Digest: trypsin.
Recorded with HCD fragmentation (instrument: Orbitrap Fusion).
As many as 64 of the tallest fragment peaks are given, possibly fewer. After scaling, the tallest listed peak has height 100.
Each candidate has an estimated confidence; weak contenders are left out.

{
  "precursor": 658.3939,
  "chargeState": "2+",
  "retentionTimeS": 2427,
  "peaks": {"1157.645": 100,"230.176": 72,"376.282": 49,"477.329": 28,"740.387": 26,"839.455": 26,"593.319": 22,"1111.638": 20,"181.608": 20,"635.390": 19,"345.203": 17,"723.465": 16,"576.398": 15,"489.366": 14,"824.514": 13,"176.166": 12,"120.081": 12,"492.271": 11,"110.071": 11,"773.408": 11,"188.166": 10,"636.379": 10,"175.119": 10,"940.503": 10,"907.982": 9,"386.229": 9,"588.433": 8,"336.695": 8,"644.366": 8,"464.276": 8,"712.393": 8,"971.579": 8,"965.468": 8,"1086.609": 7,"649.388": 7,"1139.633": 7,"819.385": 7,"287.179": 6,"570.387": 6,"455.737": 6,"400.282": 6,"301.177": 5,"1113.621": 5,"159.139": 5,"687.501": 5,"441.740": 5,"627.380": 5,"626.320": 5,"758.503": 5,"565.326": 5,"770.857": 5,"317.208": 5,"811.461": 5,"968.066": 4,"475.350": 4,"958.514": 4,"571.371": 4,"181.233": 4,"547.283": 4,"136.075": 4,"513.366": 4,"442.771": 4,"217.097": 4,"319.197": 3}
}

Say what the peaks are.
376.28 = y1, 477.33 = y2, 576.40 = y3, 723.47 = y4, 824.51 = y5, 971.58 = y6, 345.20 = b1, 492.27 = b2, 593.32 = b3, 740.39 = b4, 839.46 = b5, 940.50 = b6, 317.21 = a1, 464.28 = a2, 565.33 = a3, 712.39 = a4, 811.46 = a5, 649.39 = parent-18(2+), 120.08 = imm. F

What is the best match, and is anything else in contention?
{"[TMT6plex]-S[Formyl]FTFVTK[TMT6plex]": 0.90}

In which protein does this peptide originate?
Large ribosomal subunit protein uL11 (rplK, P0A7J9), residues 66 to 72.

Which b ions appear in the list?
b1, b2, b3, b4, b5 and b6.

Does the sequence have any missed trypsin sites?
No.